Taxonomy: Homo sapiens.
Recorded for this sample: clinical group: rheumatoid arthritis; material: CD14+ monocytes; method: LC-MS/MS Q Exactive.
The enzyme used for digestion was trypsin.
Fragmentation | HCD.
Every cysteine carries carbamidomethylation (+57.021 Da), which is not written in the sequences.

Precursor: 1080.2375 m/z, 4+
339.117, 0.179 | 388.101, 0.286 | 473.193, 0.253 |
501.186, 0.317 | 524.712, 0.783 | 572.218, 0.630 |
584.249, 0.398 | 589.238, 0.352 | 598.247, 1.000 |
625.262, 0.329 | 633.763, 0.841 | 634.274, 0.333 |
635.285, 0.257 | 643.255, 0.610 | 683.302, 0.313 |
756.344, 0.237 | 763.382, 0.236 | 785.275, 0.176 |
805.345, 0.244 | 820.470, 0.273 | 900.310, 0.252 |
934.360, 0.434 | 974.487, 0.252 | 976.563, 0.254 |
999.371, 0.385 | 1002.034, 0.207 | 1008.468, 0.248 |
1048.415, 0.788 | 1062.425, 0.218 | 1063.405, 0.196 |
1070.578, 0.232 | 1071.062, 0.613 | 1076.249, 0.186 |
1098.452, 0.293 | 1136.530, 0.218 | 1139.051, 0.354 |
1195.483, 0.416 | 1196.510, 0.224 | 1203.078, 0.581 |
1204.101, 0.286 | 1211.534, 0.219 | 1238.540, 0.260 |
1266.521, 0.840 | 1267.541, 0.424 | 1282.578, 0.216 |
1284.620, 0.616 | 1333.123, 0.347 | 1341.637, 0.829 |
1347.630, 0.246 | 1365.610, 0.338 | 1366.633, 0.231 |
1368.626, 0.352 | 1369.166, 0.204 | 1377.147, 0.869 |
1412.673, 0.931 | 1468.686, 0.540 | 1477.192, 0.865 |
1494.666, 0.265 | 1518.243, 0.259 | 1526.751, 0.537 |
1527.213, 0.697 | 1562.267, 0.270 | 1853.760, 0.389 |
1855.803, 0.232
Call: QMREMEENFAVEAANYQDTIGRLQDEIQNMKEEMAR, strong
Mods: none; Formula: C178H285N53O64S4; Theoretical neutral mass: 4316.9559 Da; Intensity explained: 60%; Cleavages seen: 17 of 35; Order not shown by the fragments: Q1-E6, D18-I20, G21-I27, N29-M30, E32-R36
Peaks accounted for:
339.117, 0.179 ? | 388.101, 0.286 ? | 473.193, 0.253 ? |
501.186, 0.317 ? | 524.712, 0.783 b8²⁺ | 572.218, 0.630 ? |
584.249, 0.398 ? | 589.238, 0.352 b9-H2O²⁺ | 598.247, 1.000 b9²⁺ |
625.262, 0.329 b10-NH3²⁺ | 633.763, 0.841 b10²⁺ | 634.274, 0.333 ? |
635.285, 0.257 y5 | 643.255, 0.610 ? | 683.302, 0.313 b11²⁺ |
756.344, 0.237 ? | 763.382, 0.236 y6 | 785.275, 0.176 ? |
805.345, 0.244 b6 | 820.470, 0.273 ? | 900.310, 0.252 ? |
934.360, 0.434 b7 | 974.487, 0.252 y16²⁺ | 976.563, 0.254 ? |
999.371, 0.385 ? | 1002.034, 0.207 ? | 1008.468, 0.248 y8 |
1048.415, 0.788 b8 | 1062.425, 0.218 ? | 1063.405, 0.196 ? |
1070.578, 0.232 ? | 1071.062, 0.613 ? | 1076.249, 0.186 ? |
1098.452, 0.293 ? | 1136.530, 0.218 y9 | 1139.051, 0.354 y19²⁺ |
1195.483, 0.416 b9 | 1196.510, 0.224 ? | 1203.078, 0.581 y20²⁺ |
1204.101, 0.286 ? | 1211.534, 0.219 ? | 1238.540, 0.260 a10 |
1266.521, 0.840 b10 | 1267.541, 0.424 ? | 1282.578, 0.216 ? |
1284.620, 0.616 y21²⁺ | 1333.123, 0.347 y22-NH3²⁺ | 1341.637, 0.829 y22²⁺ |
1347.630, 0.246 ? | 1365.610, 0.338 b11 | 1366.633, 0.231 ? |
1368.626, 0.352 y23-NH3²⁺ | 1369.166, 0.204 ? | 1377.147, 0.869 y23²⁺ |
1412.673, 0.931 y24²⁺ | 1468.686, 0.540 y25-NH3²⁺ | 1477.192, 0.865 y25²⁺ |
1494.666, 0.265 ? | 1518.243, 0.259 y26-NH3²⁺ | 1526.751, 0.537 y26²⁺ |
1527.213, 0.697 ? | 1562.267, 0.270 y27²⁺ | 1853.760, 0.389 ? |
1855.803, 0.232 ?